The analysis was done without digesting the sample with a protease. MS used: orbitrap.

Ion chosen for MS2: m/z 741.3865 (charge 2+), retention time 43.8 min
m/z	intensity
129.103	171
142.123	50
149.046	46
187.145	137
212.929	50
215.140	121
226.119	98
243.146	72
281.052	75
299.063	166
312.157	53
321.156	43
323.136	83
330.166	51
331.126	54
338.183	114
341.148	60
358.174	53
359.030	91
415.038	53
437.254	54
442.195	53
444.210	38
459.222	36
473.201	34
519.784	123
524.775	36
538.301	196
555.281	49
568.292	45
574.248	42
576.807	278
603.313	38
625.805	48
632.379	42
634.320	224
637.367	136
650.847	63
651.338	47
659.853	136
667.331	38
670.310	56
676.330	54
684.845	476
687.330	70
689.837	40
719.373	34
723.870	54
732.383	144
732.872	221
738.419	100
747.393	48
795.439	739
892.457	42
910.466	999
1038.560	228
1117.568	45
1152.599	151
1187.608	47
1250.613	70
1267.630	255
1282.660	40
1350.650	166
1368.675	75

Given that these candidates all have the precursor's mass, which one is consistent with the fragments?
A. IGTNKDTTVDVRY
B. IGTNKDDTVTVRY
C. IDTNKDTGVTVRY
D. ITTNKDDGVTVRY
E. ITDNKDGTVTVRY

(E)

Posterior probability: 99%
Matched peaks: 910.466 -> y8 | 795.439 -> y7 | 684.845 -> y12(2+) | 576.807 -> y10(2+) | 1267.630 -> y11 | 1038.560 -> y9 | 634.320 -> y11(2+) | 732.872 -> prec-NH3(2+) | 538.301 -> y4 | 1152.599 -> y10 | 732.383 -> prec-H2O(2+) | 187.145 -> a2 | 637.367 -> y5 | 519.784 -> y9(2+) | 215.140 -> b2 | 338.183 -> y2 | 738.419 -> y6 | 1368.675 -> y12 | 243.146 -> int(NK) | 1250.613 -> y11-NH3 | 687.330 -> b6 | 650.847 -> b12(2+) | 670.310 -> b6-NH3 | 676.330 -> y12-NH3(2+) | 331.126 -> int(TDN) | 437.254 -> y3 | 358.174 -> int(DNK) | 312.157 -> b3-H2O | 330.166 -> b3 | 555.281 -> b5-NH3 | 625.805 -> y11-NH3(2+) | 568.292 -> y10-NH3(2+) | 321.156 -> y2-NH3 | 892.457 -> y8-H2O | 444.210 -> b4 | 459.222 -> int(TDNK) | 473.201 -> int(DNKD)